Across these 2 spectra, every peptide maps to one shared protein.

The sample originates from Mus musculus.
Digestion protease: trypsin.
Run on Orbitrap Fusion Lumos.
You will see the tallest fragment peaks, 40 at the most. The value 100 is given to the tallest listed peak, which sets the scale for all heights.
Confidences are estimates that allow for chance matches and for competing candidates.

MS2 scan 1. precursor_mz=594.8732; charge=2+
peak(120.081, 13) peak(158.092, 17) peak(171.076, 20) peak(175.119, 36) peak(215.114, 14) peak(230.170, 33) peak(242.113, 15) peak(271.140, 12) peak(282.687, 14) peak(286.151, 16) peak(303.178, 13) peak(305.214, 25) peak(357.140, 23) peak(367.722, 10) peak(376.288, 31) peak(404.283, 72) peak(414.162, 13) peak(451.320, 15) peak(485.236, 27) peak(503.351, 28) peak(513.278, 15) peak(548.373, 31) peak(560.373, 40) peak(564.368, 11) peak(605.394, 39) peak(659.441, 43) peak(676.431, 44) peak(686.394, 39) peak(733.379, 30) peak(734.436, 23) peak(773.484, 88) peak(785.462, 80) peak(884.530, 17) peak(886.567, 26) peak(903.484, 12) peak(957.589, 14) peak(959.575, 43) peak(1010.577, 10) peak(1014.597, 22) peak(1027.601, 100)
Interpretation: [TMTpro]-VVGVNIAGR
Match probability: 99%
Alternative assignments: n/a
Annotated peaks: y1-NH3 = 158.092, y1 = 175.119, y2-NH3 = 215.114, internal GVN = 271.140, y3-NH3 = 286.151, y3 = 303.178, whole tag = 305.214, a1 = 376.288, b1 = 404.283, b2 = 503.351, y5-NH3 = 513.278, b3 = 560.373, b4 = 659.441, y7 = 686.394, b5 = 773.484, y8 = 785.462, b6 = 886.567

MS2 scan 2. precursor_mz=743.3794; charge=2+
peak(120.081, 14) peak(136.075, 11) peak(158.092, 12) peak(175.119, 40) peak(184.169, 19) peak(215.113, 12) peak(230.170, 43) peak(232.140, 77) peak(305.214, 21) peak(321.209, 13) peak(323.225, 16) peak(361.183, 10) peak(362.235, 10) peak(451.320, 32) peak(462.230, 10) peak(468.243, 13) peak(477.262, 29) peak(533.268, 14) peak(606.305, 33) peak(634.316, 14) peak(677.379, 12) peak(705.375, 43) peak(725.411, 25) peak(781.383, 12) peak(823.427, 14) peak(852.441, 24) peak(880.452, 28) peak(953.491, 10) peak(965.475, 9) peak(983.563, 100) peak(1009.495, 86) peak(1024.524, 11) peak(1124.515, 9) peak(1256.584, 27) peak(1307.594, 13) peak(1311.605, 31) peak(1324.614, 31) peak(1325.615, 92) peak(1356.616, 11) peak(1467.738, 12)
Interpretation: [TMTpro]-GDEVFTATEGR
Match probability: 99%
Alternative assignments: n/a
Annotated peaks: Imm-F = 120.081, y1-NH3 = 158.092, y1 = 175.119, y2-NH3 = 215.113, y2 = 232.140, whole tag = 305.214, y3 = 361.183, b1 = 362.235, y4 = 462.230, b2 = 477.262, y5 = 533.268, b3 = 606.305, y6 = 634.316, a4 = 677.379, b4 = 705.375, y7 = 781.383, b5 = 852.441, y8 = 880.452, b6 = 953.491, y9 = 1009.495, b7 = 1024.524, y10 = 1124.515

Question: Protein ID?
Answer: Myosin-binding protein C, fast-type (Mybpc2, Q5XKE0).

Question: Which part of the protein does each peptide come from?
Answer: GDEVFTATEGR (576-586), VVGVNIAGR (806-814).

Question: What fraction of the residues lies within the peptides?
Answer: That is 20 of 1136 residues, so 2%.